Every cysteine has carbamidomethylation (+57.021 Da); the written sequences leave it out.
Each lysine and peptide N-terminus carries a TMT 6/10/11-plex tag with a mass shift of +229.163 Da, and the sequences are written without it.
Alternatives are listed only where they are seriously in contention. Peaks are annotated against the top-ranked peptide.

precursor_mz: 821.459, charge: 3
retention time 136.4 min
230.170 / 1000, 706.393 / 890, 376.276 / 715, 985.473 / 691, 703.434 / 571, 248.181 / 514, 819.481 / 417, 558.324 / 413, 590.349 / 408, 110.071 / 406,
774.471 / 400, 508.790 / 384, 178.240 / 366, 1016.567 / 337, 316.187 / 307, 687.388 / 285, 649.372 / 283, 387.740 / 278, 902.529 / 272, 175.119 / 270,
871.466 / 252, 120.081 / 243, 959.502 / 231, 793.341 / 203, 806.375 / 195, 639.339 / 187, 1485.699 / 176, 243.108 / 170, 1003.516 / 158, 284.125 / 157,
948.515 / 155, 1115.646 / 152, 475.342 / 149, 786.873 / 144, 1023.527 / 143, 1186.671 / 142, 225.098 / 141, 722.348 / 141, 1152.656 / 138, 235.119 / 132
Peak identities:
mz,ion
230.17,tag ion
706.39,y5
376.28,y1
703.43,b4
819.48,y6
590.35,b3
774.47,b5
1016.57,b7
316.19,y4-18^2+
649.37,y4
902.53,b6
871.47,y15-18^2+
120.08,imm. F
243.11,internal QN
948.52,y7
1115.65,b8
1186.67,b9
ID: NVFIAQNVASLQELGGSEK - high, 99%
Matched intensity: 53%
Cleavages seen: 12 of 18
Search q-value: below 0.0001
Precursor neutral mass: 2461.355 Da

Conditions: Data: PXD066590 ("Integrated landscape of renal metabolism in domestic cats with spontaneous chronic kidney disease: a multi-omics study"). Sample species: Felis catus. The sample: material: kidney medulla. The peptides result from digestion with trypsin. Which instrument? Orbitrap Fusion Lumos.